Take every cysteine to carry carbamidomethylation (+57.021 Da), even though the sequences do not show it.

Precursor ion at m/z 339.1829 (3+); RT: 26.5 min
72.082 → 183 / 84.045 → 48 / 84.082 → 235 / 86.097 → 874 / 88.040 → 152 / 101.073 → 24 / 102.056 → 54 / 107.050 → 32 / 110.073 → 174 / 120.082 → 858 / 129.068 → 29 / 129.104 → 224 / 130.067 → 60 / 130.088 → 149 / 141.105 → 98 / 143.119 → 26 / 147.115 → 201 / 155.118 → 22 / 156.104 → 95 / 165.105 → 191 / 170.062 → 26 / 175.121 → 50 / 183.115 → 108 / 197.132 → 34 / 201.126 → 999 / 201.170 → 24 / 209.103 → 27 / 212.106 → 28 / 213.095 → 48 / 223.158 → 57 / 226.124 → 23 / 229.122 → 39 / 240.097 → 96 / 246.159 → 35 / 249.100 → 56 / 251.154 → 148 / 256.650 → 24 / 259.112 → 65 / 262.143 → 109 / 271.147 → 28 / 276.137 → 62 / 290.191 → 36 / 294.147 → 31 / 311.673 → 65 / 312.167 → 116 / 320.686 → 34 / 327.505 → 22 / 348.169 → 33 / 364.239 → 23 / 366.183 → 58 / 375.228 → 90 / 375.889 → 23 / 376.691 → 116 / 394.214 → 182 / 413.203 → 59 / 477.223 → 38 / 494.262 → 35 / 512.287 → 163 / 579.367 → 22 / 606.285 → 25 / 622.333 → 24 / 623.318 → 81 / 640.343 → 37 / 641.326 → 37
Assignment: DIFQHLDK (0.99)
Modified residues: none
Molecular formula: C46H70N12O14
Calculated mass: 1014.5134 Da
Share of listed intensity explained: 73%
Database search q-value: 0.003
Protein: Multiple inositol polyphosphate phosphatase 1 (MINPP1, Q9UNW1)
Location: 342-349
Species: Homo sapiens
Cleavage: one end was not made by the enzyme
Order taken from the database: D1-I2
Fragment assignments:
72.082 → 183 = ? / 84.045 → 48 = Imm-Q-NH3 / 84.082 → 235 = Imm-K-NH3 / 86.097 → 874 = Imm-L/I / 88.040 → 152 = a1 / 101.073 → 24 = Imm-Q / 102.056 → 54 = ? / 107.050 → 32 = ? / 110.073 → 174 = Imm-H / 120.082 → 858 = Imm-F / 129.068 → 29 = ? / 129.104 → 224 = y1-H2O / 130.067 → 60 = ? / 130.088 → 149 = y1-NH3 / 141.105 → 98 = ? / 143.119 → 26 = ? / 147.115 → 201 = y1 / 155.118 → 22 = ? / 156.104 → 95 = ? / 165.105 → 191 = ? / 170.062 → 26 = ? / 175.121 → 50 = ? / 183.115 → 108 = ? / 197.132 → 34 = ? / 201.126 → 999 = a2 / 201.170 → 24 = ? / 209.103 → 27 = ? / 212.106 → 28 = ? / 213.095 → 48 = ? / 223.158 → 57 = internal-HL-CO / 226.124 → 23 = ? / 229.122 → 39 = b2 / 240.097 → 96 = ? / 246.159 → 35 = ? / 249.100 → 56 = ? / 251.154 → 148 = internal-HL / 256.650 → 24 = y4²⁺ / 259.112 → 65 = ? / 262.143 → 109 = y2 / 271.147 → 28 = ? / 276.137 → 62 = internal-FQ / 290.191 → 36 = ? / 294.147 → 31 = ? / 311.673 → 65 = y5-H2O²⁺ / 312.167 → 116 = y5-NH3²⁺ / 320.686 → 34 = ? / 327.505 → 22 = ? / 348.169 → 33 = ? / 364.239 → 23 = ? / 366.183 → 58 = internal-HLD / 375.228 → 90 = y3 / 375.889 → 23 = ? / 376.691 → 116 = ? / 394.214 → 182 = y6²⁺ / 413.203 → 59 = ? / 477.223 → 38 = ? / 494.262 → 35 = ? / 512.287 → 163 = y4 / 579.367 → 22 = ? / 606.285 → 25 = ? / 622.333 → 24 = y5-H2O / 623.318 → 81 = y5-NH3 / 640.343 → 37 = y5 / 641.326 → 37 = b5

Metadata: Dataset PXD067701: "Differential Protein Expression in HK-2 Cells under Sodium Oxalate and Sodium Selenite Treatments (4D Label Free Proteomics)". Organism: Homo sapiens. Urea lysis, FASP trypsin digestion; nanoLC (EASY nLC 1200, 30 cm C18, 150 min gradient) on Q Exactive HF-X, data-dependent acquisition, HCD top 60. Sample conditions: strain: HK-2; material: cells; treatment: sodium oxalate. Digestion of the proteins employed trypsin. How were the ions fragmented? By HCD.